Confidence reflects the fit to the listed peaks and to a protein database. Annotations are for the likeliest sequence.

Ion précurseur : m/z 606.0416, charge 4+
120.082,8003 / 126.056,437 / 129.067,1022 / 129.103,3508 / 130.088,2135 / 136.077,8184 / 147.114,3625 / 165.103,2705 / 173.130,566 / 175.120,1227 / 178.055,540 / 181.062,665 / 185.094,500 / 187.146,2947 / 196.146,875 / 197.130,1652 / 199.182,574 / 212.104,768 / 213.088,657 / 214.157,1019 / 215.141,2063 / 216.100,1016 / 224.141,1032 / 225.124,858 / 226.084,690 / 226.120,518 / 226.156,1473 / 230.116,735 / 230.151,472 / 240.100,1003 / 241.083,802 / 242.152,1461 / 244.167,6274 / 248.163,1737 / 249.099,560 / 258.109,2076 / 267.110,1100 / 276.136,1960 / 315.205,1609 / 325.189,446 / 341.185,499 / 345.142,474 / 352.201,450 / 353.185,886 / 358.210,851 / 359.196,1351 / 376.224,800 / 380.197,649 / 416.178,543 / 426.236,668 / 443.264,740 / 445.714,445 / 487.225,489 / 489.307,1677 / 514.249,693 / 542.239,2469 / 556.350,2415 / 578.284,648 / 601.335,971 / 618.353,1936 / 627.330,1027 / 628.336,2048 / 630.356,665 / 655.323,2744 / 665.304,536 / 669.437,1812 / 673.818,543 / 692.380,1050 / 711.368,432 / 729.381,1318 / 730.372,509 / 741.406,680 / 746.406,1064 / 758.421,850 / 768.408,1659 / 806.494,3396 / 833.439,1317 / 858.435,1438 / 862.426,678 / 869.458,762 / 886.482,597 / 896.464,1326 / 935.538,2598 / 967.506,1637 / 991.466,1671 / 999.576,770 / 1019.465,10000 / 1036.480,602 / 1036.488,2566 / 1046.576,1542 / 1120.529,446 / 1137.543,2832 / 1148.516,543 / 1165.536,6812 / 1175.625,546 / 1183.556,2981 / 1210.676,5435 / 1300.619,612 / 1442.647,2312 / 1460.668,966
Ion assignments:
| m/z | ion |
|---|---|
| 147.114 | y1 |
| 248.163 | y2 |
| 376.224 | y3 |
| 489.307 | y4 |
| 618.353 | y5 |
| 746.406 | y6 |
| 833.439 | y7 |
| 242.152 | b2 |
| 1036.480 | b8 |
| 1183.556 | b9 |
| 673.818 | b10++ |
| 1460.668 | b11 |
| 129.103 | y1-H2O |
| 130.088 | y1-NH3 |
| 230.151 | y2-H2O |
| 358.210 | y3-H2O |
| 359.196 | y3-NH3 |
| 601.335 | y5-NH3 |
| 729.381 | y6-NH3 |
| 224.141 | b2-H2O |
| 225.124 | b2-NH3 |
| 352.201 | b3-H2O |
| 353.185 | b3-NH3 |
| 445.714 | b7-NH3++ |
| 1019.465 | b8-NH3 |
| 1165.536 | b9-H2O |
| 665.304 | b10-NH3++ |
| 1442.647 | b11-H2O |
| 214.157 | a2 |
| 212.104 | int(QT-H2O) |
| 216.100 | int(QS) |
| 230.116 | int(QT) |
| 240.100 | int(QE-H2O) |
| 258.109 | int(QE) |
| 345.142 | int(SQE) |
| 120.082 | immonium F |
| 136.077 | immonium Y |
Putative peptide: QLQHDREEFYNQSQELQTK
Probability: 0.99
Molecular formula: C103H157N31O37
Calculated monoisotopic mass: 2420.1357 Da
Mass error: +0.7 ppm
Backbone bonds with an ion: 12 of 18
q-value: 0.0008
Source protein: Hamartin (TSC1, Q92574)
Protein positions: 781-799
Species: Homo sapiens
Observed mass: 2420.137 Da
Stretches of unproven order: Q1-L2, Q3-E8

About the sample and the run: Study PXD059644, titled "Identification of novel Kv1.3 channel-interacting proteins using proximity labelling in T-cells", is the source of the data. This sample is of Homo sapiens origin. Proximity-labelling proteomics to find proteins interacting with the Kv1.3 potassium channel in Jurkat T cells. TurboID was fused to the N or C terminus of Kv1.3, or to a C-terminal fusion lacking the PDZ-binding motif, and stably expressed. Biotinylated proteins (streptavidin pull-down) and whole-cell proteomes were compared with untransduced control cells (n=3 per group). Sample conditions: strain: Jurkat clone E6-1; material: cells; medium: RPMI-1640 with 10% FBS. Peptides were generated by digestion with trypsin. Measurements were performed with Q Exactive as the instrument. Fragment m/z values are singly charged equivalents where a charge could be assigned, and as recorded otherwise.